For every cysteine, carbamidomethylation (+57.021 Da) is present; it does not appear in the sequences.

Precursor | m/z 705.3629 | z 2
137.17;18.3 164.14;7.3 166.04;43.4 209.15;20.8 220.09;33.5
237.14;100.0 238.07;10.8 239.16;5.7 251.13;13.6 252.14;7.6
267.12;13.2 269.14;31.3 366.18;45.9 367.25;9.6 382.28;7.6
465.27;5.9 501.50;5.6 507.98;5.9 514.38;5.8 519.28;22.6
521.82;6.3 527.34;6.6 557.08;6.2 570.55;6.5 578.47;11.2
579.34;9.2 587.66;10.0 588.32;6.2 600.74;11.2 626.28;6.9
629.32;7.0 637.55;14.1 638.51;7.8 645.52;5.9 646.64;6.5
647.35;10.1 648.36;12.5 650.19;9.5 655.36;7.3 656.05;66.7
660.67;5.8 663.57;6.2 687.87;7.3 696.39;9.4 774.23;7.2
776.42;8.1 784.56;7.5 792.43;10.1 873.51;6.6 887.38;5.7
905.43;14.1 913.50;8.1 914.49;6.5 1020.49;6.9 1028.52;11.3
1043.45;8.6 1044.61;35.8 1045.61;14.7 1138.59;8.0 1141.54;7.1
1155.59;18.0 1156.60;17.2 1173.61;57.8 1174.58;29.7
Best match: VHEMEK[+8.0142]EHLNK[+8.0142]
Chance of being right: 99%
Lower-ranked matches: nothing close
Monoisotopic mass: 1408.7104 Da
Mass error: +0.6 ppm
Source protein: Kinesin-1 heavy chain (KIF5B, P33176)
Organism: Homo sapiens
Measured neutral mass: 1408.711 Da
Marked peaks:
mz,ion
137.17,y1-H2O
209.15,a2
237.14,b2
251.13,y2-H2O
269.14,y2
366.18,b3
367.25,b3 isotope
382.28,y3
519.28,y4
578.47,y9-H2O++
626.28,b5
648.36,y5
656.05,y10++
696.39,parent-H2O++
784.56,y6
873.51,b7-H2O
913.50,y7
1028.52,b8
1044.61,y8
1045.61,y8 isotope
1141.54,b9
1155.59,y9-H2O
1173.61,y9
1174.58,y9 isotope

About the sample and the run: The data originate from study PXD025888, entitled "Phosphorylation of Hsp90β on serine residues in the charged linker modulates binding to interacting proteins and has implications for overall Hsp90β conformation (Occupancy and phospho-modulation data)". The origin of the sample is Homo sapiens. Instrument used: Orbitrap Fusion. Fragments were measured at unit resolution, so match them within 0.5 m/z.